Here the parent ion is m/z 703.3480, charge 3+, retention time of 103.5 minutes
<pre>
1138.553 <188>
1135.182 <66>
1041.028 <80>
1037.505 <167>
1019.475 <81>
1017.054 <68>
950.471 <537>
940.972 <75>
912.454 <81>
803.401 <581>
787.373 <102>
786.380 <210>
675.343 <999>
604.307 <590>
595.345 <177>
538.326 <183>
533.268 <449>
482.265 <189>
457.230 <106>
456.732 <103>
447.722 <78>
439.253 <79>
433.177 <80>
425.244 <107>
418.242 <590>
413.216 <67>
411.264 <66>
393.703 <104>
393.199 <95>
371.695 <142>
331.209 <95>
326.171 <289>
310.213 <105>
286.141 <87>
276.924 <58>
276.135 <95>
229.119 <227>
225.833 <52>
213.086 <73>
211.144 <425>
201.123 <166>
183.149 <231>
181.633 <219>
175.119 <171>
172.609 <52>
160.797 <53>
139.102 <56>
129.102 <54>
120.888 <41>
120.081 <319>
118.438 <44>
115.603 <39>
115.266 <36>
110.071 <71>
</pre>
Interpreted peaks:
175.12 y1+ +R
331.21 y3+ +GV
418.24 y4+ +S
533.27 y5+ +D
604.31 y6+ +A
675.34 y7+ +A
803.40 y8+ +Q
950.47 y9+ +F
1037.51 y10+ +S
1138.55 y11+ +T
229.12 b2+ +ID
326.17 b3+ +P
439.25 b4+ +L
538.33 b5+ +V
595.35 b6+ +G
786.38 y8-NH3+
393.20 y8-H2O++
201.12 a2+
411.26 a4+
183.15 int(PL-CO)
211.14 int(PL)
213.09 int(DP)
276.14 int(FQ)
286.14 int(GDL)
310.21 int(PLV)
433.18 int(GDLM[+15.9949])
482.27 int(PLVGD)
120.08 immonium F
Peptide matches:
  IDPLVGDLM[+15.9949]TSFQAADSGVR (almost certain)
Mods: oxidation on M9
Elemental formula: C90H146N24O32S
Mass error: -1.6 ppm
Residues the ladder does not order: I1-D2, D7-M9, G18-V19

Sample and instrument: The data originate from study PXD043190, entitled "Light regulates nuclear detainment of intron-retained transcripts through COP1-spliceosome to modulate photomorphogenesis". Species sampled: Arabidopsis thaliana. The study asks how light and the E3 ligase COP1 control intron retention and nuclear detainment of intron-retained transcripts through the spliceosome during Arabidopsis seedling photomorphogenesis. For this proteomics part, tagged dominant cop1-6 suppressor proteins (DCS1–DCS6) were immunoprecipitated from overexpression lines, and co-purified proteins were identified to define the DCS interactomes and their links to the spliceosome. The sample: genotype: DCS3 overexpression (HA tag); treatment: immunoprecipitation bait DCS3 (HA tag). The protease here was trypsin. Note that the data were acquired on Orbitrap Fusion with HCD fragmentation.